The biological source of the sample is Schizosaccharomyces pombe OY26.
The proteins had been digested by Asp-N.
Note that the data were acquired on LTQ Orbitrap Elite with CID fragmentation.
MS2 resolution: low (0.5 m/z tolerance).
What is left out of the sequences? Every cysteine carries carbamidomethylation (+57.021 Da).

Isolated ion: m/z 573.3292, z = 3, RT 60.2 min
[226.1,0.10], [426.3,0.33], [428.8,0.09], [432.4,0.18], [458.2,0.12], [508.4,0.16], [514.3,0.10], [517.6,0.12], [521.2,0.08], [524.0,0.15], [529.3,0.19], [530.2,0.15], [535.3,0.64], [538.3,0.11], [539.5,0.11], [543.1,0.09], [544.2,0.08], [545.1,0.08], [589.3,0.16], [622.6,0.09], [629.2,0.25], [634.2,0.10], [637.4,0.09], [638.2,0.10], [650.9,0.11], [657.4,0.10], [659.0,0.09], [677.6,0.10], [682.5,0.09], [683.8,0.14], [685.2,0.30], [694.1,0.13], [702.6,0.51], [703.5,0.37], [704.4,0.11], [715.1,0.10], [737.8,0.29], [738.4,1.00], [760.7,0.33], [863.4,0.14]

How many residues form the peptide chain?
15 amino acid residues.

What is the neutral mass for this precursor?
It is 1716.966 Da, since (m/z − 1.00728) × 3 gives that value.

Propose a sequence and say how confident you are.
DKAFLKALKNYPGPR
Match confidence: 99%

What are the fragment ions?
226.1 = b2-H2O, 426.3 = y4, 508.4 = y9^2 or b9^2, 535.3 = y14^3, 589.3 = y5, 629.2 = y11^2, 702.6 = y12^2, 715.1 = b13-H2O^2

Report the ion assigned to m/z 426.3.
Identity of m/z 426.3: y4 - the last 4 residues (PGPR), charge 1+.

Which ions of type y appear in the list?
y4, y5, y11, y12 and y14.

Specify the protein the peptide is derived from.
Plasma membrane ATPase 1 (pma1, P09627), residues 421 to 435.